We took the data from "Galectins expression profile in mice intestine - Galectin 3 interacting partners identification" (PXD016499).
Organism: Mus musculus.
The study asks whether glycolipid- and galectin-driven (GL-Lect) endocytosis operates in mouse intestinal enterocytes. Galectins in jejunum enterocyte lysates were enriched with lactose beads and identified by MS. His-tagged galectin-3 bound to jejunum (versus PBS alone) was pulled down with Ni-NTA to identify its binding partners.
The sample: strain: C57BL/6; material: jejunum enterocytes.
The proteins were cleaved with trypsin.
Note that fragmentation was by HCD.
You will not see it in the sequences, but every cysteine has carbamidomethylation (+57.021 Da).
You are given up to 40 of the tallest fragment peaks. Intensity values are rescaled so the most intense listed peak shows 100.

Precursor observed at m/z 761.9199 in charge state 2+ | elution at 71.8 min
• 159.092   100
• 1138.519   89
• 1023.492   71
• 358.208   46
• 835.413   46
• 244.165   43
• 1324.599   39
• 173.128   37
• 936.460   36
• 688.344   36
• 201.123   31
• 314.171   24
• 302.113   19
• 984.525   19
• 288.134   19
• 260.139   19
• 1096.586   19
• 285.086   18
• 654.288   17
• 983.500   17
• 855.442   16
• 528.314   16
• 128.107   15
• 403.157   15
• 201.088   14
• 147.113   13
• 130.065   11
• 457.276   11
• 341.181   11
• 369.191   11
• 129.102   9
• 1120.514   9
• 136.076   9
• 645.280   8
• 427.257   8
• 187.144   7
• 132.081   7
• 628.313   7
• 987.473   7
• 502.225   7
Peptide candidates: {"AELLLQNLQNGGPR": "90%"}
Intensity explained: 12%; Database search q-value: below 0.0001; From protein: tRNA endonuclease ANKZF1 (Ankzf1, Q80UU1); Taxon: Mus musculus; Precursor neutral mass: 1521.825 Da
Labelled peaks: 314.171 b3, 1096.586 y10, 983.500 y9, 855.442 y8, 201.088 b2, 369.191 y4-NH3, 427.257 b4, 628.313 y6
Looks chimeric with: VTWDSTFCAVNPK (2+), giving 147.113 y1, 201.123 b2, 244.165 y2, 358.208 y3, 457.276 y4, 502.225 b4, 528.314 y5, 688.344 y6, 835.413 y7, 936.460 y8, 1023.492 y9, 1138.519 y10, 1324.599 y11